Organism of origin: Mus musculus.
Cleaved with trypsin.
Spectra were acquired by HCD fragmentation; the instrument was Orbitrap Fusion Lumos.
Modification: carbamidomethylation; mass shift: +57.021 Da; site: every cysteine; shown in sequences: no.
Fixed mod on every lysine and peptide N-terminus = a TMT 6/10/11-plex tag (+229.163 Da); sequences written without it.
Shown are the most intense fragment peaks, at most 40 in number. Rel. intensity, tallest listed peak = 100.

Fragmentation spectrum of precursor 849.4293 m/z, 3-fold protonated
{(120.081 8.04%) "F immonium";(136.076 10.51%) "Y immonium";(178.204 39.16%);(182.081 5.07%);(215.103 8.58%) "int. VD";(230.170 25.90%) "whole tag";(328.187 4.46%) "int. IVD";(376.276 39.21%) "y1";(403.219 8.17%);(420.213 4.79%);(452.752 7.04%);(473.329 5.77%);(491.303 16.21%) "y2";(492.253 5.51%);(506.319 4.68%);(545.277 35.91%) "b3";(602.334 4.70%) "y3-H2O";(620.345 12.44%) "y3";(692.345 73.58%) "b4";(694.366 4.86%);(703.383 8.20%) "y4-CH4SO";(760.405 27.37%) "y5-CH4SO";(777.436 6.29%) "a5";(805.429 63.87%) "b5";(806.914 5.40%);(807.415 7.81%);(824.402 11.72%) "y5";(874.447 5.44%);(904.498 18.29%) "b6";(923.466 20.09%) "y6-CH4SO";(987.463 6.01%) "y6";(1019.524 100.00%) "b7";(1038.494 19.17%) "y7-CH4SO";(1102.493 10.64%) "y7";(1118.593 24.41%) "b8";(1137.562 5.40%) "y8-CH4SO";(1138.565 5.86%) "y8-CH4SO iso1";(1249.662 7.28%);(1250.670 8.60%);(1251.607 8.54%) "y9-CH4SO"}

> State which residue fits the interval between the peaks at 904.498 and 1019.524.
It works out to 115.026, which fits aspartate (D) (residue mass 115.027).

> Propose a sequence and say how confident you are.
AEDFIVDVINVDYGM[Oxidation]EDK (confidence 0.99)

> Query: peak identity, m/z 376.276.
Peak m/z 376.276 -> y1: the last residue (K), charge 1+.